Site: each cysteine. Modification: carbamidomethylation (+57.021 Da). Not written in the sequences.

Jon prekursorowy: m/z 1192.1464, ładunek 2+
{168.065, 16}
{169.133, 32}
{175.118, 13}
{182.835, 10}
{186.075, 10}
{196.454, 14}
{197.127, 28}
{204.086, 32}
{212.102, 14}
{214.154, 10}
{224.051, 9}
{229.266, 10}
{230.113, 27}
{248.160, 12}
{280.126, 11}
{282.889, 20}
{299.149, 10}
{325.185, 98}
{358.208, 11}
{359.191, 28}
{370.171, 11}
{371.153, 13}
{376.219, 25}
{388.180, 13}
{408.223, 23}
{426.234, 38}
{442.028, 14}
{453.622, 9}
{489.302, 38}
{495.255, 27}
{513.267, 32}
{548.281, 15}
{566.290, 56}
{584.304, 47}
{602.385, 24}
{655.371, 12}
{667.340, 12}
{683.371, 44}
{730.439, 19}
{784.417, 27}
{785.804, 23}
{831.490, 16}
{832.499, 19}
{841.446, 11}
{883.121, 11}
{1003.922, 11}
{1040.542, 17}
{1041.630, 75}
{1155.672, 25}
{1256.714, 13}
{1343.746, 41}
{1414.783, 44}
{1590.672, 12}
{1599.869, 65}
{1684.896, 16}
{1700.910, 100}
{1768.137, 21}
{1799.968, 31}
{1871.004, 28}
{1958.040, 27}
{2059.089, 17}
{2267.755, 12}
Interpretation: PVQTSAVTGQASTNPLTQIIQTK
ID confidence: confident, 99%
Formula: C102H175N29O36
Theoretical neutral mass: 2382.2755 Da
Intensity explained: 77%
Cleavages seen: 19 of 22
Neutral mass: 2382.278 Da
Labelled peaks: 169.133 -> a2+ | 197.127 -> b2+ | 212.102 -> internal NP | 230.113 -> internal QT | 248.160 -> y2+ | 325.185 -> b3+ | 358.208 -> y3-H2O+ | 359.191 -> y3-NH3+ | 376.219 -> y3+ | 388.180 -> internal QTSA | 408.223 -> b4-H2O+ | 426.234 -> b4+ | 489.302 -> y4+ | 495.255 -> b5-H2O+ | 513.267 -> b5+ | 566.290 -> b6-H2O+ | 584.304 -> b6+ | 602.385 -> y5+ | 655.371 -> a7+ | 683.371 -> b7+ | 730.439 -> y6+ | 784.417 -> b8+ | 831.490 -> y7+ | 841.446 -> b9+ | 1040.542 -> b11+ | 1041.630 -> y9+ | 1155.672 -> y10+ | 1256.714 -> y11+ | 1343.746 -> y12+ | 1414.783 -> y13+ | 1599.869 -> y15+ | 1700.910 -> y16+ | 1799.968 -> y17+ | 1871.004 -> y18+ | 1958.040 -> y19+ | 2059.089 -> y20+

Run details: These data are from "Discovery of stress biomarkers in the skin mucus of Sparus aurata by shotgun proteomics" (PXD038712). Sample organism: Sparus aurata. Recorded for this sample: material: skin mucus; treatment: hypoxia. Cleavage enzyme: trypsin. The experiment used Q Exactive as its mass spectrometer.